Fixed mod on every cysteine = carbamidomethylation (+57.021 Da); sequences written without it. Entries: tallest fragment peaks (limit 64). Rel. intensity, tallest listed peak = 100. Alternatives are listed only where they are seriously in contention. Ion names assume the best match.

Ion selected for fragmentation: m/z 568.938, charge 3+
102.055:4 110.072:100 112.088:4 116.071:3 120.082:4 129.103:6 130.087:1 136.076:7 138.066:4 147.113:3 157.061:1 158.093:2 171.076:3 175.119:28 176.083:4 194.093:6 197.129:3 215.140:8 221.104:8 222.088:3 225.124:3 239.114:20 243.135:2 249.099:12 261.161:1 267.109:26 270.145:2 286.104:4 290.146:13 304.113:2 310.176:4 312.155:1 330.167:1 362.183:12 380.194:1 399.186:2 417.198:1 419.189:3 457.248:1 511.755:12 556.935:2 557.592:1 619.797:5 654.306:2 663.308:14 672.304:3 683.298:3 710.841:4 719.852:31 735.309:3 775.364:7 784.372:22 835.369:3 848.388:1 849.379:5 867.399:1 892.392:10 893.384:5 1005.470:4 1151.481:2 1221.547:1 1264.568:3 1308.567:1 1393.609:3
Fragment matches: 175.12 = y1 | 290.15 = y2 | 419.19 = y3 | 511.76 = y8++ | 619.80 = y10++ | 663.31 = y11++ | 719.85 = y12++ | 784.37 = y13++ | 267.11 = b2 | 380.19 = b3 | 683.30 = b6 | 158.09 = y1-NH3 | 672.30 = y5-NH3 | 835.37 = y6-NH3 | 892.39 = y7-NH3 | 1005.47 = y8-NH3 | 1221.55 = y10-NH3 | 654.31 = y11-H2O++ | 710.84 = y12-H2O++ | 775.36 = y13-H2O++ | 249.10 = b2-H2O | 362.18 = b3-H2O | 239.11 = a2 | 215.14 = internal-EL-CO | 225.12 = internal-EL-H2O | 243.14 = internal-EL | 286.10 = internal-SSE-H2O | 304.11 = internal-SSE | 312.16 = internal-ELS-H2O | 330.17 = internal-ELS | 417.20 = internal-ELSS | 102.06 = immonium E | 110.07 = immonium H | 112.09 = immonium R-NH3 | 136.08 = immonium Y
Peptide matches: {"HELSSELGYNREDR": "very high, 99%"}
Molecular formula: C70H109N23O27
Calculated monoisotopic mass: 1703.7863 Da
Intensity explained: 81%
Backbone bonds with an ion: 8 of 13
Species: Neurospora crassa
Order not shown by the fragments: S5-E6, L7-R11

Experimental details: In terms of species, the sample is from Neurospora crassa. Experimental condition: strain: FGSC 2489; genotype: wild type; medium: Vogel's salts, pre-grown on 2% sucrose; treatment: D-xylose; dose: 2 mM; time: 2 minute. Proteolysis: trypsin. Measured on Q Exactive.